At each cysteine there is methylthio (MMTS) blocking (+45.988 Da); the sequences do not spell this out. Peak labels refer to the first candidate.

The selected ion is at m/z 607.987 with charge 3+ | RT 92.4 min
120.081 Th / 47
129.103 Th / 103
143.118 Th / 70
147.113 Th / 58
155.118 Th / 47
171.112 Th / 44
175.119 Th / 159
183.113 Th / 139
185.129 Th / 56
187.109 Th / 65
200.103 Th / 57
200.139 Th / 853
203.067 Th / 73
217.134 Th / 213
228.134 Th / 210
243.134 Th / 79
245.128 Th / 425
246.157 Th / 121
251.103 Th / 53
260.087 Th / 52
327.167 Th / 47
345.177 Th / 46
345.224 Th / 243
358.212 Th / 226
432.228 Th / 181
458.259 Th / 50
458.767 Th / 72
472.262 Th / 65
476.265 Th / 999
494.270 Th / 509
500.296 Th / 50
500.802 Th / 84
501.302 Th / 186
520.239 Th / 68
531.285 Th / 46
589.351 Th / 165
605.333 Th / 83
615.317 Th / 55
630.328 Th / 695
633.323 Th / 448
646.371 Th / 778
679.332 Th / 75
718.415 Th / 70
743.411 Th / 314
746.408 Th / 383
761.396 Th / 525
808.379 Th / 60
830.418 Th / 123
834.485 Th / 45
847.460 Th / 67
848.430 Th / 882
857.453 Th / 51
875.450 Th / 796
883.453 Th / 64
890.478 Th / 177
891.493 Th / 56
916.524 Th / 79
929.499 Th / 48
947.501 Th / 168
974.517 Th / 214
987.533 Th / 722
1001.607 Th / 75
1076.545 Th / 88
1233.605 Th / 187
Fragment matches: 175.119 (y1 +R), 246.157 (y2 +A), 345.224 (y3 +V), 476.265 (y4 +M), 589.351 (y5 +I), 646.371 (y6 +G), 761.396 (y7 +D), 848.430 (y8 +S), 947.501 (y9 +V), 1076.545 (y10 +E), 520.239 (b4), 633.323 (b5 +I), 746.408 (b6 +L), 875.450 (b7 +E), 974.517 (b8 +V), 531.285 (b9²⁺ +S), 1233.605 (b11 +DG), 830.418 (y8-H2O), 929.499 (y9-H2O), 615.317 (b5-H2O), 605.333 (a5), 718.415 (a6), 847.460 (a7), 143.118 (internal-GI-CO), 171.112 (internal-GI), 187.109 (internal-VS), 203.067 (internal-SD), 243.134 (internal-EI), 260.087 (internal-SDG), 120.081 (imm(F))
First choice: KFDEILEVSDGIMVAR (very high)
PTMs: none | Calculated mass: 1820.9342 Da | Matched intensity: 54% | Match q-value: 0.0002 | Residues whose order the peaks leave open: K1-E4

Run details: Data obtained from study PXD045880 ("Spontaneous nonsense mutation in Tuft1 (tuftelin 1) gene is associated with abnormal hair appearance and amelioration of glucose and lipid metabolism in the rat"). In terms of species, the sample is from Rattus norvegicus. Conditions of this sample: strain: BXH6 recombinant inbred; material: liver; genotype: wild type. The proteins underwent trypsin digestion. MS/MS on Orbitrap Exploris 480, fragmentation by HCD.